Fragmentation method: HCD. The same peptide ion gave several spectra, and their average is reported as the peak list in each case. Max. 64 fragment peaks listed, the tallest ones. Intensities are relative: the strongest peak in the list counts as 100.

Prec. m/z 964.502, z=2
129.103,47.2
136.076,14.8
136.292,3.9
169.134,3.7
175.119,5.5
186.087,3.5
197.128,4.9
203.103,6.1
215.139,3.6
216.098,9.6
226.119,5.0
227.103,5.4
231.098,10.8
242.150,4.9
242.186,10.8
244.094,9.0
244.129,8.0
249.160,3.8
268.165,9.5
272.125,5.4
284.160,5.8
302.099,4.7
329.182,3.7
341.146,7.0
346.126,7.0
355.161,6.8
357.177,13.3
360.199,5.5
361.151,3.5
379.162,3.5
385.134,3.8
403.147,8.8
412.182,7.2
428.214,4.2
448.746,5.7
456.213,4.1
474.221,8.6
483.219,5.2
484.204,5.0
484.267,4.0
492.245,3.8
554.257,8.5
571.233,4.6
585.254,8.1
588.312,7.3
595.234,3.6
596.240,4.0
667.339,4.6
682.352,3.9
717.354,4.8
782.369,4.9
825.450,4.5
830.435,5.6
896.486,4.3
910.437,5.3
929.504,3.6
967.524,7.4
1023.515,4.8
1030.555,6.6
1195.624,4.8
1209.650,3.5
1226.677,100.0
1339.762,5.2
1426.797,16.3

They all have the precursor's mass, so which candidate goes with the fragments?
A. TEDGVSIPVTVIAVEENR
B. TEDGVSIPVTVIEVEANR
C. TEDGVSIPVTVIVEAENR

B.

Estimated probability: 0.99
Marked peaks: 169.134 [internal-PV-28] | 175.119 [y1] | 186.087 [internal-AN] | 197.128 [internal-PV] | 203.103 [a2] | 226.119 [internal-GVS-18] | 231.098 [b2] | 244.129 [internal-GVS] | 272.125 [internal-DGV] | 302.099 [internal-EDG] | 346.126 [b3] | 360.199 [y3] | 385.134 [b4-18] | 403.147 [b4] | 484.204 [b5-18] | 571.233 [b6-18] | 588.312 [y5] | 717.354 [y6] | 830.435 [y7] | 929.504 [y8] | 1030.555 [y9] | 1209.650 [y11-17] | 1226.677 [y11] | 1339.762 [y12] | 1426.797 [y13]